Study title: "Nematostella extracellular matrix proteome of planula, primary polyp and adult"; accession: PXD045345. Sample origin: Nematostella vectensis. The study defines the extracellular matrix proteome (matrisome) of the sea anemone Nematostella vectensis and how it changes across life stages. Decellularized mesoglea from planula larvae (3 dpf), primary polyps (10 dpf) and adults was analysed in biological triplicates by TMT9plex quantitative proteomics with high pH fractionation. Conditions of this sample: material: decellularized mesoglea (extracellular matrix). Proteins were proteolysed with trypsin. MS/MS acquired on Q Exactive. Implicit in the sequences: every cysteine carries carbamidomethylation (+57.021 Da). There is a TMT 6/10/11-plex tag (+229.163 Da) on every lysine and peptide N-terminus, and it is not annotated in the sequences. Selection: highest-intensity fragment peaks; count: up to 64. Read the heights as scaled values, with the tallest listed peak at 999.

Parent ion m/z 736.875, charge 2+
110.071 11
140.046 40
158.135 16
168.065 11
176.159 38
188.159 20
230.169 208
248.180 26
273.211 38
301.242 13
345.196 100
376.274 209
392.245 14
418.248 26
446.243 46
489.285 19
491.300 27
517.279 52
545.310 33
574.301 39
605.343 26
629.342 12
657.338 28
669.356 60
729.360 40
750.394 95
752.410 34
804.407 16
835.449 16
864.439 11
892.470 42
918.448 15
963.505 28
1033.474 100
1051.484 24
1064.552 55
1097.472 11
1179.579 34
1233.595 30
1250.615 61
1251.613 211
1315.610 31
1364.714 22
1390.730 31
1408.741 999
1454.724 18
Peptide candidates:
  DTAGM(ox)FNDK (99%)
Mods: oxidation on M5; Theoretical neutral mass: 1471.7383 Da; Share of listed intensity explained: 36%; Bonds covered: 8 of 8; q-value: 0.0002; Order taken from the database: none
Annotation:
  376.274 y1
  230.169 whole tag
  345.196 b1
  1033.474 b8-64
  1064.552 y8-64
  517.279 b3
  446.243 b2
  892.470 y6-64
  574.301 b4
  752.410 y4
  657.338 b5-64
  963.505 y7-64
  491.300 y2
  418.248 a2
  605.343 y3
  489.285 a3
  804.407 b6-64
  835.449 y5-64
  918.448 b7-64
  1097.472 b8